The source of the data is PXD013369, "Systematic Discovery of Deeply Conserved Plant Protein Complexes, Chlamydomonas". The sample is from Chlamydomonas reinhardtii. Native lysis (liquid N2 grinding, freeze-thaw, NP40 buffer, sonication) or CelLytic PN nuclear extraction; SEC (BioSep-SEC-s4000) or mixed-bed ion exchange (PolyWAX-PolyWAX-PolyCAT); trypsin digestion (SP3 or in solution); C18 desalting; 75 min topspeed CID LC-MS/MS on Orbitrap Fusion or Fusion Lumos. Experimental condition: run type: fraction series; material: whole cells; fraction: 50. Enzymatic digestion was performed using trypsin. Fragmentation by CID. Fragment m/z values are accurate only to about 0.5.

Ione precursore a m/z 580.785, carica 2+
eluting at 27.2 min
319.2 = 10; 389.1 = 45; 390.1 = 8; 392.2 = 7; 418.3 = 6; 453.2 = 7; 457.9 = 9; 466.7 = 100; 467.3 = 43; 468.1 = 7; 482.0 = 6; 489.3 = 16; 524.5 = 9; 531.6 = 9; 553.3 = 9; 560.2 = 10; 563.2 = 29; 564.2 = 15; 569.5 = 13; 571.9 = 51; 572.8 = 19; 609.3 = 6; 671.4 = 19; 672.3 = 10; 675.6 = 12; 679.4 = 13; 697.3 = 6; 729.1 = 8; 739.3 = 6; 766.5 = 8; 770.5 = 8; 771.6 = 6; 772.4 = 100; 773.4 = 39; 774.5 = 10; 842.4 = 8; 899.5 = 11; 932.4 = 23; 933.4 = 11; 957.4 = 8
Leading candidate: LDC[+57.0215]PSVAVDGK
ID confidence: 99%
Mods: carbamidomethylation on C3; Formula: C48H81N13O18S; Calculated mass: 1159.5543 Da; Intensity explained: 61%; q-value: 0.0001; Protein match: Tr-type G domain-containing protein (CHLRE_06g284750v5, A0A2K3DPW5); Location: 291-301; Organism: Chlamydomonas reinhardtii; Precursor neutral mass: 1159.555 Da; Residues the ladder does not order: P4-V6, G10-K11
Matched peaks:
319.2  y3
389.1  b3
390.1  b3 13C
418.3  y4
457.9  y9-H2O(2+)
466.7  y9(2+)
489.3  y5
524.5  y10(2+)
571.9  p-H2O(2+)
672.3  b6
772.4  y8
773.4  y8 13C
842.4  b8
932.4  y9
933.4  y9 13C
957.4  b9